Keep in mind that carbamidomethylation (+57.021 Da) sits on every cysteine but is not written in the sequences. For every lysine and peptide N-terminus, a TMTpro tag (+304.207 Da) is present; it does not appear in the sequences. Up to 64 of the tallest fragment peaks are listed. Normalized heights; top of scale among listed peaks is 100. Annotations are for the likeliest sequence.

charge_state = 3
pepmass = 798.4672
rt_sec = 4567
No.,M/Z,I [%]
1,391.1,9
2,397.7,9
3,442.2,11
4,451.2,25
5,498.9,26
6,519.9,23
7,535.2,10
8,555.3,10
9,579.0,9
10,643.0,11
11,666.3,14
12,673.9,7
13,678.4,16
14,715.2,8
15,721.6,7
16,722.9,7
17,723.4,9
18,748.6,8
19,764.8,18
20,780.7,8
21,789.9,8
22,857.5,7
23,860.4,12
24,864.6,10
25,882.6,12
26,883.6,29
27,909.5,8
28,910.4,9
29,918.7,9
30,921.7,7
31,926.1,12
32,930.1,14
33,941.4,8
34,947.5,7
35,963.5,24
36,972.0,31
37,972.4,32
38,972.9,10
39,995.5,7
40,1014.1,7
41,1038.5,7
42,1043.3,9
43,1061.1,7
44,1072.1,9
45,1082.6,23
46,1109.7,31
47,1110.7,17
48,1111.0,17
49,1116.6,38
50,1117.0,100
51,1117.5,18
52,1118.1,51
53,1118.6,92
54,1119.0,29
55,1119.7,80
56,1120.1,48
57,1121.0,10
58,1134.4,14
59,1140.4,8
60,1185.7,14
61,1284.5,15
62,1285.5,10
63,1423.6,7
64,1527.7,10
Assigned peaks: 451.2 = y1 +K, 883.6 = y2 +K, 498.9 = y3 2+ +I, 1109.7 = y4 +L, 678.4 = y6 2+ +FV, 864.6 = y9 2+ +ENE, 930.1 = y10 2+ +M, 535.2 = b2 +TE, 666.3 = b3 +M, 909.5 = b5 +EN, 1038.5 = b6 +E, 519.9 = b6 2+, 1284.5 = b8 +FV, 643.0 = b8 2+, 972.4 = b11 2+ +LIK, 963.5 = b11-NH3 2+ or b11-H2O 2+, 1110.7 = y4 M+1, 1285.5 = b8 M+1
Proposed sequence: TEMENEFVLIKK [confident, 99%]
Formula: C90[13C]21H184N18[15N]6O30S
Monoisotopic mass: 2392.3858 Da
Backbone bonds with an ion: 8 of 11
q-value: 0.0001
Measured neutral mass: 2392.380 Da
Order not fixed by the main ion series: T1-E2, E4-N5, F7-V8

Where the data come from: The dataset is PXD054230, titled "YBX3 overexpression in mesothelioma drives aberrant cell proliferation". Biological source: Homo sapiens. Sample details: material: cultured cells; mixed conditions: mesothelioma patient-derived cell lines 7T, 8T, 13T and healthy primary control cells. Cleavage enzyme: trypsin. Mass spectrometer Orbitrap Fusion Lumos, fragmentation CID. Fragments were measured at unit resolution, so match them within 0.5 m/z.